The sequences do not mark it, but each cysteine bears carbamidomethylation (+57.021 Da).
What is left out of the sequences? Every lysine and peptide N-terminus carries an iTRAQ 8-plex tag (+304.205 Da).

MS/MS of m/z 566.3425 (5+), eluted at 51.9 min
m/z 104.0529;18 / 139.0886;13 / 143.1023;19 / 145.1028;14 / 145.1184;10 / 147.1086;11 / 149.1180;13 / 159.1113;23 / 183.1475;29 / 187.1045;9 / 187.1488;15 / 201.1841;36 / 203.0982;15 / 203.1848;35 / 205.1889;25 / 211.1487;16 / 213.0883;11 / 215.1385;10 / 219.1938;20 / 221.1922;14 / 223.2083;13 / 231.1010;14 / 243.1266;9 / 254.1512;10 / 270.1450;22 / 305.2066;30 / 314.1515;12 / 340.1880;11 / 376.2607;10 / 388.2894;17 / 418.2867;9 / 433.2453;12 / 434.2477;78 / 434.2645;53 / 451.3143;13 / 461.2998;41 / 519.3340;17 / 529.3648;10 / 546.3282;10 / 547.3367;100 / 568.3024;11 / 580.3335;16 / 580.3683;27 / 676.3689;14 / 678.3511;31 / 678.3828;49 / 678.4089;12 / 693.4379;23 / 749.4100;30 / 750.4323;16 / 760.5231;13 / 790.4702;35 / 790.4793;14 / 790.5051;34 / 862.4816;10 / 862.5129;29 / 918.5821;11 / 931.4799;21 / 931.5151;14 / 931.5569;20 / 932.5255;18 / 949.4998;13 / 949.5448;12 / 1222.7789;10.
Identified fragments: {"y1 +K": 451.3143, "y2 +E": 580.3683, "y3 +L": 693.4379, "y4 +P": 790.5051, "y5 +K": 1222.7789, "b1 +E": 434.2477, "b2 +I": 547.3367, "b3 +M": 678.3828, "b4 +A": 749.4100, "b5 +L": 862.5129, "b6 +S": 949.5448, "b6-H2O": 931.5151, "int(PLE)": 340.1880, "int(TLIK)": 760.5231, "immonium M": 104.0529}
Proposed peptide: EIMALSVTETLIKPLEK
ID confidence: 0.99
Modifications: only the fixed ones | Calculated monoisotopic mass: 2826.6908 Da | Precursor error: -5.2 ppm | Cleavages seen: 11 of 16 | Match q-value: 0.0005 | Source protein: Rho GTPase activating protein 10 (ARHGAP10, A0ABI7Y7Q4) | Location: 102-118 | Protein's organism: Felis catus | Measured neutral mass: 2826.676 Da | Residues the ladder does not order: V7-I12

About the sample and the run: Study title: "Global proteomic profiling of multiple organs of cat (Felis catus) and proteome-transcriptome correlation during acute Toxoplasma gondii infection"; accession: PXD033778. Sample: Felis catus. Sample details: time: 7 days post-infection. Proteolysis was carried out with trypsin. These spectra were measured on TripleTOF 5600.